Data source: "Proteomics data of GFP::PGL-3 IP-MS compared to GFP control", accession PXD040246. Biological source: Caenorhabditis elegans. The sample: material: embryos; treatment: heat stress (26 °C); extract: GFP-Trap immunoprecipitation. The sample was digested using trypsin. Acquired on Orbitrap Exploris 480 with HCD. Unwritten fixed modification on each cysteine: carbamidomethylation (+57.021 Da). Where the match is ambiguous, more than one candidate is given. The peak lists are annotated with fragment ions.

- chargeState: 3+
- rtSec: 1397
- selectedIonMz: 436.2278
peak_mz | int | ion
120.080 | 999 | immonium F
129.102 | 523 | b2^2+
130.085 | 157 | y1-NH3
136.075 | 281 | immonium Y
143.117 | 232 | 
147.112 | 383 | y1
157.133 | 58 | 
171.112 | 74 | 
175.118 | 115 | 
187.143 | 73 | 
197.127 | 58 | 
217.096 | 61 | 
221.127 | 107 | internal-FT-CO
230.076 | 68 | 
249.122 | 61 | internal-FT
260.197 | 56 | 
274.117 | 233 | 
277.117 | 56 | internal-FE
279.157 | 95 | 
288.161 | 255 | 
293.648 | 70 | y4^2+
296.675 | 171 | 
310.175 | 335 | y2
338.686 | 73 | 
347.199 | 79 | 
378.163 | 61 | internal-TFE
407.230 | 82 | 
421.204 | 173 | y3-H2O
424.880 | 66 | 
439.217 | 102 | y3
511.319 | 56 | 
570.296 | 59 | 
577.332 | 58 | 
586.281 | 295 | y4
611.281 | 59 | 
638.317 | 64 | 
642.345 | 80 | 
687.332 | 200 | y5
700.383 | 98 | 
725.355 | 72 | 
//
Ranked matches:
  KKESFTFEYK 0.99
Modifications: none
Formula: C62H91N13O18
Theoretical neutral mass: 1305.6605 Da
Matched intensity: 61%
Bonds covered: 6 of 9
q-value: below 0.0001
Residues the ladder does not order: E3-F5